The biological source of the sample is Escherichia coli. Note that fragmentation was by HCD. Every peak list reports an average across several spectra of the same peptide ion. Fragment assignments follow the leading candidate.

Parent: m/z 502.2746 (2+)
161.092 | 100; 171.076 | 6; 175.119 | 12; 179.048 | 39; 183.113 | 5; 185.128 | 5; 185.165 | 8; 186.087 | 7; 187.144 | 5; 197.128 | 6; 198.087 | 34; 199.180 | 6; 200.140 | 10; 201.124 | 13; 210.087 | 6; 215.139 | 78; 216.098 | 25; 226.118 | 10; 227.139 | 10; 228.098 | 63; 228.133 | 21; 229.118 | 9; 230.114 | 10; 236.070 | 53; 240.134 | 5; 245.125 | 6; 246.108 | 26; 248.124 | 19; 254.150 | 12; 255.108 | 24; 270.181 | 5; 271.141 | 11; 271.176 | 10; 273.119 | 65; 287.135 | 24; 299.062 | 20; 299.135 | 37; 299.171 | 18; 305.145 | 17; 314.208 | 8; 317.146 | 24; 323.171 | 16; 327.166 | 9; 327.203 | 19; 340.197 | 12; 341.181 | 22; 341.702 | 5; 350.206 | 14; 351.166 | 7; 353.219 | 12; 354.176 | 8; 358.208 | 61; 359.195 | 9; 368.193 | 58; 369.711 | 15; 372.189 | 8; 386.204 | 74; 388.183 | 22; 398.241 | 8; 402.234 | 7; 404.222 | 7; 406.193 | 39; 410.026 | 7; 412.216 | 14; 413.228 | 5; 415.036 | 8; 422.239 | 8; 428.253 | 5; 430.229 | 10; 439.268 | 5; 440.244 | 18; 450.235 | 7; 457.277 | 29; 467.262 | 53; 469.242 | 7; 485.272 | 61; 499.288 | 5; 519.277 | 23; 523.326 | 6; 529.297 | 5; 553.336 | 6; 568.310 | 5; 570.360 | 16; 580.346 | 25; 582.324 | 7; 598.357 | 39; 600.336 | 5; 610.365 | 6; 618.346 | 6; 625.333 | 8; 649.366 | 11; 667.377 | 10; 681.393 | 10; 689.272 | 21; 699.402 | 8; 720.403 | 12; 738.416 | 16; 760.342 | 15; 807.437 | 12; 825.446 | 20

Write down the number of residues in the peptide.
12 amino acid residues.

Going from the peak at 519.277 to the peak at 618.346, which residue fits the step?
Subtraction gives 99.069, which matches the residue mass of valine (V) (99.068).

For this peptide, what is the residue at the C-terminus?
Alanine (A).

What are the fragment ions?
- y2, 161.092
- y3, 248.124
- y4, 305.145
- y5, 406.193
- y6, 519.277
- y7, 618.346
- b3, 216.098
- b4, 273.119
- b5, 386.204
- b6, 485.272
- b7, 598.357
- b8, 699.402
- y3-H2O, 230.114
- y4-H2O, 287.135
- y5-H2O, 388.183
- y7-H2O, 600.336
- b3-H2O, 198.087
- b4-H2O, 255.108
- b5-H2O, 368.193
- b6-H2O, 467.262
- b7-H2O, 580.346
- b8-H2O, 681.393
- b9-H2O, 738.416
- b10-H2O, 825.446
- a4, 245.125
- a5, 358.208
- a6, 457.277
- a7, 570.360
- internal-AGG, 186.087
- internal-LT-CO, 187.144
- internal-LT-H2O, 197.128
- internal-LT, 215.139
- internal-TGS-H2O, 228.098
- internal-GGI, 228.133
- internal-TGS, 246.108
- internal-GIV, 270.181
- internal-AGGI, 299.171
- internal-VLT, 314.208
- internal-TGSA, 317.146
- internal-GGIV, 327.203
- internal-LTGS, 359.195

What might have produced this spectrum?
{"SAGGIVLTGSAA": "99%"}

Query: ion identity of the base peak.
You are looking at y2 at m/z 161.092, which corresponds to the last 2 residues (AA), charge 1+.

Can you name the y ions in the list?
y2, y3, y4, y5, y6 and y7.